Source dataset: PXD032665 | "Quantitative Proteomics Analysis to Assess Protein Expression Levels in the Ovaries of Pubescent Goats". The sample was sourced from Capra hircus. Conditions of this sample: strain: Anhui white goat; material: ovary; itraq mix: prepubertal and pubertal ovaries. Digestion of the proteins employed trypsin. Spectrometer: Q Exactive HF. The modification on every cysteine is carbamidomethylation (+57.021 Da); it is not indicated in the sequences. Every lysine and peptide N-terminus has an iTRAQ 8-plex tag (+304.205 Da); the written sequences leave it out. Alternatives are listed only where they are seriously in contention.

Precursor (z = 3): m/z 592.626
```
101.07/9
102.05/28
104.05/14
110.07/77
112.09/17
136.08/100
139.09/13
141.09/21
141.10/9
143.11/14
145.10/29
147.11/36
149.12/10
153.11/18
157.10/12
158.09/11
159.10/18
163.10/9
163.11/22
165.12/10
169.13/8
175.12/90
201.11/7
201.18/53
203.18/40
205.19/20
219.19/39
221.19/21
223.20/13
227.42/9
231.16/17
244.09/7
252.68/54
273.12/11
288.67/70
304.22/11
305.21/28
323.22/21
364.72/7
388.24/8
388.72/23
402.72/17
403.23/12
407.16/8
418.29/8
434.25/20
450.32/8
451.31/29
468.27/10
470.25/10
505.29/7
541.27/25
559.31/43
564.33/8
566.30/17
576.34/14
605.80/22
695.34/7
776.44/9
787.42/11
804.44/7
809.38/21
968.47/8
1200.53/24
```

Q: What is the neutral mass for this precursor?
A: Evaluating 3 × (m/z − 1.00728) gives 1774.856 Da.

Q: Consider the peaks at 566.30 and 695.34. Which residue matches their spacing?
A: The residue matching the gap of 129.04 is glutamate (E), residue mass 129.04.

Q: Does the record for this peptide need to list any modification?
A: No, none to report.

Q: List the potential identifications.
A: RDPMYNEYLDR - confident

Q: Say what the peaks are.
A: {"immonium E": 102.05, "immonium M": 104.05, "immonium R-17": 112.09, "immonium Y": 136.08, "y1-17": 158.09, "y1": 175.12, "b1^2": 231.16, "y2-17": 273.12, "b2^2": 288.67, "whole tag": 305.21, "b4^2": 402.72, "y3": 403.23, "b6^2": 541.27, "b2-17": 559.31, "y4": 566.30, "b2": 576.34, "b7^2": 605.80, "y5": 695.34, "a4": 776.44, "b4-17": 787.42, "b4": 804.44, "y6": 809.38, "y9": 1200.53}

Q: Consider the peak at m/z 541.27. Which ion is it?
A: mz=541.27; ion=b6^2; description=the first 6 residues (RDPMYN), charge 2+

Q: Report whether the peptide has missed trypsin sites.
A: Uncut after R1; total 1.

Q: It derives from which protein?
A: Guided entry of tail-anchored proteins factor 4 (A0A8C2PMK4), residues 255 to 265; it is shared, with other genes numbering 2.